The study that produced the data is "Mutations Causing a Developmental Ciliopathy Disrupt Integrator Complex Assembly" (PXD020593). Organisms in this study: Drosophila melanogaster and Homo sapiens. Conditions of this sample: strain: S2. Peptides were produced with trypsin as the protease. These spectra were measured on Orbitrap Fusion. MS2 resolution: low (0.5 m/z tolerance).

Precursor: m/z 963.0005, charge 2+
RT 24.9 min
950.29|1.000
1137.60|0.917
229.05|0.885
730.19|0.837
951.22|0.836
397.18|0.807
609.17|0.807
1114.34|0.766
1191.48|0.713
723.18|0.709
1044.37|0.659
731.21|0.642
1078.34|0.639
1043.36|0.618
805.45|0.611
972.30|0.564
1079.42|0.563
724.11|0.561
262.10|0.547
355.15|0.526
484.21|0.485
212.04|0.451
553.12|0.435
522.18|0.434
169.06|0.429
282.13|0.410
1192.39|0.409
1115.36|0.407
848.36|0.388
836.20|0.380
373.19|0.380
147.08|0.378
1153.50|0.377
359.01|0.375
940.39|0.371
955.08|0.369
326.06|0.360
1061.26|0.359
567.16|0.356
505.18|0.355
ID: AMLPALDVAANQPQSATAR (high, 90%)
Modified residues: none
Molecular formula: C81H137N25O27S
Theoretical neutral mass: 1923.9836 Da
Precursor error: +1.5 ppm
Matched intensity: 23%
Bonds covered: 7 of 18
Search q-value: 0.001
From protein: LOBE (PRAS40, Q7JXA2)
Species: Drosophila melanogaster
Measured neutral mass: 1923.986 Da
Order not shown by the fragments: A1-L3, P4-A5, L6-V8, N11-Q12, P13-Q14, S15-R19
Fragment matches:
505.18 y5
730.19 y7
972.30 y9
1043.36 y10
522.18 y10 2+
1114.34 y11
805.45 y16 2+
484.21 b5
1115.36 y11 isotope